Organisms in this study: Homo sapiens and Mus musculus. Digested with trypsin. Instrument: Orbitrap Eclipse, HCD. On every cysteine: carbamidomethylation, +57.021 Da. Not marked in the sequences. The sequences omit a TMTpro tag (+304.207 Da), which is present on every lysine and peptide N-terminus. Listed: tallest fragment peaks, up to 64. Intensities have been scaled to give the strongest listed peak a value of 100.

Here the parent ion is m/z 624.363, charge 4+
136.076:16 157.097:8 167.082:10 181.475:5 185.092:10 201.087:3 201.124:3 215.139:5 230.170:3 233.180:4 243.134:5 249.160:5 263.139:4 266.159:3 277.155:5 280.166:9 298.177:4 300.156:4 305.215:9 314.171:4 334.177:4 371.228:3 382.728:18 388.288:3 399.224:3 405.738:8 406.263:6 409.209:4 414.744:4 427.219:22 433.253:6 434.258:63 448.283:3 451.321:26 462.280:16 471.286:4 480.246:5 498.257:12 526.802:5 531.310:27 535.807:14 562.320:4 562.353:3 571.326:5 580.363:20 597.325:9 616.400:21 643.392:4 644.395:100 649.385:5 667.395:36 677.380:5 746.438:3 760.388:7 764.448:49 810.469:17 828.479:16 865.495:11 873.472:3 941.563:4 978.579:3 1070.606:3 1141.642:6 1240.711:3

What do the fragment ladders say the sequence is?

The precursor sits at m/z 624.363 with charge 4+, so the neutral mass is 2493.423 Da.

y series, C-terminal end first, starting from the mass of water plus a proton (19.018):
y1 451.321: +432.303 = K(+304.21)
y2 580.363: +129.042 = E
y3 667.395: +87.032 = S
y4 764.448: +97.053 = P
y5 865.495: +101.047 = T
y6 978.579: +113.084 = L/I
Gap between the last y ion and the whole peptide (MH+): 1515.85 = a gap that this step does not resolve

b series from the N-terminal end, starting value H+ (1.007):
b1 434.258: +433.251 = E with the terminal +304.21
b2 531.310: +97.052 = P
b3 644.395: +113.085 = L/I
b5 828.479: +184.084 = a mass that would fit P + S
b6 941.563: +113.084 = L/I
b7 1070.606: +129.043 = E
b8 1141.642: +71.036 = A
b9 1240.711: +99.069 = V

Given the precursor mass, the b ion at 1240.711 and the y ion at 978.579 break bonds that are 276.15 apart: a mass that would fit L/I + Y

Result: EPL<184.084>LEAV<276.15>LTPSEK, incomplete where a mass is shown. Any L could be I.

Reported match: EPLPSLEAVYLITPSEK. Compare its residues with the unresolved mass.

Gap 184.084 -> PS (184.085)
Gap 276.15 -> YL (276.147)
The peptide's calculated mass is 2493.423 Da.

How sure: confident, 99%
Annotated peaks:
* 136.076 = immonium Y
* 157.097 = int PS-CO
* 167.082 = int PS-H2O
* 185.092 = int PS
* 201.087 = int EA
* 201.124 = int SL
* 215.139 = int IT
* 243.134 = int LE
* 249.160 = int YL-CO
* 263.139 = int VY
* 277.155 = int YL
* 280.166 = int LPS-H2O
* 298.177 = int LPS
* 300.156 = int EAV
* 305.215 = intact tag
* 314.171 = int LEA
* 334.177 = int AVY
* 382.728 = y4^2
* 399.224 = int ITPS
* 406.263 = a1
* 427.219 = int PSLE
* 433.253 = y5^2
* 434.258 = b1
* 451.321 = y1
* 498.257 = int PSLEA
* 531.310 = b2
* 562.353 = y2-H2O
* 580.363 = y2
* 597.325 = int PSLEAV
* 616.400 = a3
* 644.395 = b3
* 649.385 = y3-H2O
* 667.395 = y3
* 746.438 = y4-H2O
* 764.448 = y4
* 810.469 = b5-H2O
* 828.479 = b5
* 865.495 = y5
* 941.563 = b6
* 978.579 = y6
* 1070.606 = b7
* 1141.642 = b8
* 1240.711 = b9